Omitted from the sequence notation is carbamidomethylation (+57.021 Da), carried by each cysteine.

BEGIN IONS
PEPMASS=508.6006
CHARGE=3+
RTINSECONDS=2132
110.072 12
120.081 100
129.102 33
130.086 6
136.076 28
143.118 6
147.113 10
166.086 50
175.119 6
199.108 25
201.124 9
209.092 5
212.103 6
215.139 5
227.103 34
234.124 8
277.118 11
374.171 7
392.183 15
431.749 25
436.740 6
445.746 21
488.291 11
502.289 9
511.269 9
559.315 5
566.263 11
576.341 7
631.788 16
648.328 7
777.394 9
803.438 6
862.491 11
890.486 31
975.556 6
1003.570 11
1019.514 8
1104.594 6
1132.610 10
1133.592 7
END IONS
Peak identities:
m/z 166.086: y1+ +F
m/z 392.183: y3+ +PE
m/z 890.486: b8+
m/z 445.746: b8++
m/z 1003.570: b9+ +I
m/z 502.289: b9++
m/z 1132.610: b10+ +E
m/z 277.118: y2-H2O+
m/z 374.171: y3-H2O+
m/z 436.740: b8-H2O++
m/z 862.491: a8+
m/z 199.108: EP-CO internal
m/z 209.092: EP-H2O internal
m/z 227.103: EP internal
m/z 120.081: imm F
m/z 136.076: imm Y
Best hit: RKGNTYGLIEPEF
Assignment confidence: fairly high, 90%
Mods: none
Elemental formula: C69H106N18O21
Error: +1.3 ppm
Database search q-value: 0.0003
Protein match: Ribosome hibernation promoting factor (raiA, B0MGZ9)
Species: Anaerostipes caccae
Precursor neutral mass: 1522.780 Da

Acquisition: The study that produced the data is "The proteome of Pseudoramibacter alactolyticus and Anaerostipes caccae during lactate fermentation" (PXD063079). Species in the dataset: Anaerostipes caccae and Pseudoramibacter alactolyticus. The protease used was trypsin. Precursors were fragmented using HCD; instrument: Q Exactive.